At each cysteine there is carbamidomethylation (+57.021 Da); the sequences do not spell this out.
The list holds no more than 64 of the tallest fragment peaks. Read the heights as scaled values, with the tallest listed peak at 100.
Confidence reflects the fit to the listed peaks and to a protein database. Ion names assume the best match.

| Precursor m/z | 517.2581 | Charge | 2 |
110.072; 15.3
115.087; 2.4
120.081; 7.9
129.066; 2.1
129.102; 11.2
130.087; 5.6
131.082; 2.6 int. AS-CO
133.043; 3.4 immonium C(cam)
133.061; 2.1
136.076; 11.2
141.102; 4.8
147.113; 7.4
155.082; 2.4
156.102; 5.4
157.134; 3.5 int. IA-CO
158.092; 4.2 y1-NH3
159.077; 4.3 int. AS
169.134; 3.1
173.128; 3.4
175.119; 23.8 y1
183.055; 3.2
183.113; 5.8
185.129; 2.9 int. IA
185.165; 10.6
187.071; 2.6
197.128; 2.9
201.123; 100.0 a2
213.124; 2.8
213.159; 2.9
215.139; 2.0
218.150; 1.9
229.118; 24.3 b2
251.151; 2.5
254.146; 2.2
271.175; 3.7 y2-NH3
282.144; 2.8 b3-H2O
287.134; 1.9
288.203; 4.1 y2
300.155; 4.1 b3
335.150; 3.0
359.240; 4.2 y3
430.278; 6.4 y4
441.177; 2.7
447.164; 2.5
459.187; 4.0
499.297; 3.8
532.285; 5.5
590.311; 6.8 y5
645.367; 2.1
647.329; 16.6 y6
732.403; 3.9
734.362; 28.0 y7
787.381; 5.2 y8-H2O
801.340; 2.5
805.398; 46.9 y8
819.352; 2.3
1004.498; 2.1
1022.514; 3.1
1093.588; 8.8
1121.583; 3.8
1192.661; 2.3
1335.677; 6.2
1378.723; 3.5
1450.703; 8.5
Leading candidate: DIASGCAALR, firm
Modified residues: only the fixed ones
Molecular formula: C41H72N14O15S
Precursor error: -0.6 ppm
Intensity explained: 60%
Cleavages seen: 8 of 9
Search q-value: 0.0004
Measured neutral mass: 1032.502 Da
Order not fixed by the main ion series: D1-I2

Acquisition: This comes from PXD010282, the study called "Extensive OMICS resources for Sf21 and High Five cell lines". The study covers Spodoptera frugiperda and Trichoplusia ni. Sample details: strain: Sf21; material: cells; extract: tryptic peptides, high pH reversed-phase prefractionated; method: MaxQuant Andromeda peak list, HCD FTMS. Proteins were subjected to digestion with trypsin. Note that fragments of known charge are reported as if singly charged.